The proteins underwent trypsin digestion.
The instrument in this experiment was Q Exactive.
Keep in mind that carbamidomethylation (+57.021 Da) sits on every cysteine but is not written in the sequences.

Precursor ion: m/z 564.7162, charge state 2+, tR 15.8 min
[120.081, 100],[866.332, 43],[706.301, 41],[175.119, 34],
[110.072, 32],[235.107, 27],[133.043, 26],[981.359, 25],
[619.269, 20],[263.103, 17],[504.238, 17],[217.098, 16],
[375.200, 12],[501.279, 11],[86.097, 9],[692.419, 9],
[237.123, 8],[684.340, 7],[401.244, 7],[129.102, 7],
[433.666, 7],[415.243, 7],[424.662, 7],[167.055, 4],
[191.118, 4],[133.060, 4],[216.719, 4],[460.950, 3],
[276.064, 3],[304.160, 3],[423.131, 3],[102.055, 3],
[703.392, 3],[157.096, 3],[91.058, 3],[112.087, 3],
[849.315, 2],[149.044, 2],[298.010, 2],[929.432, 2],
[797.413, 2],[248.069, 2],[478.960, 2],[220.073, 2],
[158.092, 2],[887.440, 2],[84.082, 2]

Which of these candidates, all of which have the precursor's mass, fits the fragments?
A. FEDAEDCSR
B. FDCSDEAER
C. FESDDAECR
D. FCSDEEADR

B; FDCSDEAER. Matched ions (b and y): 2 for A, 11 for B, 2 for C and 3 for D.

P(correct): 0.99
Assigned peaks:
ion	m/z
y1 +R	175.12
y2 +E	304.16
y3 +A	375.20
y4 +E	504.24
y5 +D	619.27
y6 +S	706.30
y7 +C	866.33
y7^2+	433.67
y8 +D	981.36
b2 +FD	263.10
b3 +C	423.13
y1-NH3	158.09
y7-H2O^2+	424.66
a2	235.11
int CS-CO	220.07
int CS	248.07
int DC	276.06
imm(E)	102.06
imm(R-NH3)	112.09
imm(F)	120.08
imm(C(cam))	133.04